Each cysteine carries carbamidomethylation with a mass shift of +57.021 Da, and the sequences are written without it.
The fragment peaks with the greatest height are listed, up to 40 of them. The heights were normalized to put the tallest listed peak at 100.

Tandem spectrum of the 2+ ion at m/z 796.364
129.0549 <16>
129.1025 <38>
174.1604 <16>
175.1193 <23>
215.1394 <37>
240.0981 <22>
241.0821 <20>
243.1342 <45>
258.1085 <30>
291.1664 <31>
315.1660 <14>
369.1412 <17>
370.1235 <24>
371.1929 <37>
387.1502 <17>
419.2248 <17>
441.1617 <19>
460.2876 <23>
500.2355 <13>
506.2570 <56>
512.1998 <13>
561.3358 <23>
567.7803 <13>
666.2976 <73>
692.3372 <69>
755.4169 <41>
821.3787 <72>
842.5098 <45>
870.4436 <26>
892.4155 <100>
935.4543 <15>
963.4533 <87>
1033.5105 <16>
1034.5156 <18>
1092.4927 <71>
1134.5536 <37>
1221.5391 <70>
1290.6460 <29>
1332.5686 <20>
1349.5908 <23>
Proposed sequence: LEQEEAAEWSQGSK
Match confidence: 99%
Mods: none
Chemical formula: C67H102N18O27
Monoisotopic mass: 1590.7162 Da
Intensity explained: 69%
Backbone bonds with an ion: 10 of 13
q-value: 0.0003
Protein: DUF1014-domain-containing protein (CAALFM_C204490WA, A0A1D8PH93)
Precursor neutral mass: 1590.713 Da
Marked peaks: 129.10 is y1-H2O, 215.14 is a2, 240.10 is EQ-H2O internal, 243.13 is b2, 258.11 is EQ internal, 291.17 is y3, 369.14 is EQE-H2O internal, 371.19 is b3, 387.15 is EQE internal, 419.22 is y4, 500.24 is b4, 506.26 is y5, 666.30 is y12-H2O++, 692.34 is y6, 821.38 is y7, 892.42 is y8, 963.45 is y9, 1092.49 is y10, 1221.54 is y11, 1332.57 is y12-NH3, 1349.59 is y12

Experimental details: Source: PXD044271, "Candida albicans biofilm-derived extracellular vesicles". Sample from Candida albicans. Peptides were produced with trypsin as the protease. The peptides were measured on Q Exactive HF.